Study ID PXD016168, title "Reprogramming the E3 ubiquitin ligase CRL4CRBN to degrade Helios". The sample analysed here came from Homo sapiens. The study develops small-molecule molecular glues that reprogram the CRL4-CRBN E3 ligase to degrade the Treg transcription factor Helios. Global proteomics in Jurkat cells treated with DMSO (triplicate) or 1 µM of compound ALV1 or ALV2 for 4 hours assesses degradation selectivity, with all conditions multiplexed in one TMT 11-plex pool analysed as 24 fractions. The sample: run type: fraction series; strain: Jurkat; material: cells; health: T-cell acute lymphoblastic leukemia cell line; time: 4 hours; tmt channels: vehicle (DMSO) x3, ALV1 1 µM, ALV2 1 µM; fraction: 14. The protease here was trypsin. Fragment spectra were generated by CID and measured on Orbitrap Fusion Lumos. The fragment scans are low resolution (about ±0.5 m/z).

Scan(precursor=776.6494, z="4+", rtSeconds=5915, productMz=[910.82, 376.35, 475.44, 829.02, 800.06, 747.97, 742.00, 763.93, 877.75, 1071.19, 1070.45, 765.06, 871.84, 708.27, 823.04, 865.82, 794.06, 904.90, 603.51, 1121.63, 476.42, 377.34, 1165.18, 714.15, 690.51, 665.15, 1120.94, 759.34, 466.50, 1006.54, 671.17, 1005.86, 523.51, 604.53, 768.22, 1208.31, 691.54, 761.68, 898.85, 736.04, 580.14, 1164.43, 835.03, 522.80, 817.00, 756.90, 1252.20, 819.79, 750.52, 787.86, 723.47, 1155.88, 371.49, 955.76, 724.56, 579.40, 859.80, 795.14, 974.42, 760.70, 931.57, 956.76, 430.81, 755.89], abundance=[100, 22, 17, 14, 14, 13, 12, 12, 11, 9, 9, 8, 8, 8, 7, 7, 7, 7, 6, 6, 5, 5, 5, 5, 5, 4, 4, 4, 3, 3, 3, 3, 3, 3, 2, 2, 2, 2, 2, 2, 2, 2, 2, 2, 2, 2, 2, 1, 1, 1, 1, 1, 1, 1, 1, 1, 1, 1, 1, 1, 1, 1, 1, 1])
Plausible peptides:
1. [+229.1629]-C[+57.0215]SLQAAAILDANDAHQTETSSSQVK[+229.1629] (strong, 90%)
Chemical formula: C123[13C]8H217N35[15N]2O47S; Precursor error: +0.9 ppm; Bond coverage: 6 of 24; From protein: Signal recognition particle subunit SRP68 (SRP68, Q9UHB9); Species: Homo sapiens
Ion assignments:
y1 376.35
y1 M+1 377.34
y2 475.44
y2 M+1 476.42
y3 603.51
y3 M+1 604.53
y4 690.51
y4 M+1 691.54
b17++ 1005.86
b18++ 1070.45